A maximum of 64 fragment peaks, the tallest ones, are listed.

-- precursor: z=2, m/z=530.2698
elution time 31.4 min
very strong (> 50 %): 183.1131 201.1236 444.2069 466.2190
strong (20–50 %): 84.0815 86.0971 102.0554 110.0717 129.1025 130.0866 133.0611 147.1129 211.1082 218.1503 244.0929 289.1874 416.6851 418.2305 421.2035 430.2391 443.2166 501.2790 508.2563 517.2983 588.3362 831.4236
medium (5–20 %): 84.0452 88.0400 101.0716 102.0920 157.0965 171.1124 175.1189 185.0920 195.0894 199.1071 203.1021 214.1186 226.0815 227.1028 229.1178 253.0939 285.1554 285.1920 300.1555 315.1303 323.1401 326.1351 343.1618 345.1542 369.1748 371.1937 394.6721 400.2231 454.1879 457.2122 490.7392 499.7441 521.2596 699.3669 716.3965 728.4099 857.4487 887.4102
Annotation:
147.1129	y1
218.1503	y2
289.1874	y3
418.2305	y4
517.2983	y5
588.3362	y6
716.3965	y7
831.4236	y8
229.1178	b2
129.1025	y1-H2O
130.0866	y1-NH3
400.2231	y4-H2O
699.3669	y7-NH3
211.1082	b2-H2O
326.1351	b3-H2O
102.0554	a1
201.1236	a2
521.2596	prec-H2O++
300.1555	int(AVE)
315.1303	int(DQA)
343.1618	int(VDQ)
371.1937	int(AVEA)
84.0452	immonium E-H2O
84.0815	immonium K-NH3
88.0400	immonium D
101.0716	immonium Q
Putative peptide: EVDQAVEAAK
Probability: 0.99
Alternative assignments: none close
Modifications: none | Formula: C44H74N12O18 | Calculated monoisotopic mass: 1058.5244 Da | Mass error: +0.6 ppm | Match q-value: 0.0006 | From protein: Aldehyde dehydrogenase domain-containing protein (alh-10, Q18822) | Protein's organism: Caenorhabditis elegans | Observed mass: 1058.525 Da | Order not shown by the fragments: E1-V2

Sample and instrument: The study covers Caenorhabditis elegans and Homo sapiens. Enzyme: trypsin. The mass spectrometer used was Q Exactive HF, with HCD as the fragmentation method.